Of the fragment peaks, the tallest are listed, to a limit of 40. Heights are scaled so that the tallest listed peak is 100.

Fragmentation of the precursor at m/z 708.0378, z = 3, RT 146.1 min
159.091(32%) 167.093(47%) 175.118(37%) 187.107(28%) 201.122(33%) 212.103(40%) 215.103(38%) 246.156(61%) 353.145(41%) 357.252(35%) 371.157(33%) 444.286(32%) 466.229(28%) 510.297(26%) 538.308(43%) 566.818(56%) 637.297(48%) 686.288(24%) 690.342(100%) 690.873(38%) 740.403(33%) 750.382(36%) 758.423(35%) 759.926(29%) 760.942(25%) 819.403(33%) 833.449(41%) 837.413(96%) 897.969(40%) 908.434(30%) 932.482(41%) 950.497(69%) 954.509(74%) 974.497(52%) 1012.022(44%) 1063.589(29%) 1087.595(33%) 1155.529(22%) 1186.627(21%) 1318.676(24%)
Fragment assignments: y3 +PLK at 357.252, y4 +S at 444.286, y7 +GWA at 758.423, y9 +SE at 974.497, y10 +L at 1087.595, y12++ +H[Carbamidomethyl]V at 690.873, y13++ +V at 740.403, y14++ +W at 833.449, y15++ +E at 897.969, y16++ +L at 954.509, y17++ +D at 1012.022, b2 +VD at 215.103, a2 at 187.107, W immonium at 159.091
Peptide: VDLEWVH[Carbamidomethyl]VLSEGWASPLK (likely, 75%)
Measured neutral mass: 2121.092 Da

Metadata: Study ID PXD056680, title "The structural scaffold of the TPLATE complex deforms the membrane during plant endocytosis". The origin of the sample is Arabidopsis thaliana. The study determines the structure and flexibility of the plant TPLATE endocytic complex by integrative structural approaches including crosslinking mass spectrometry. The digestion used trypsin.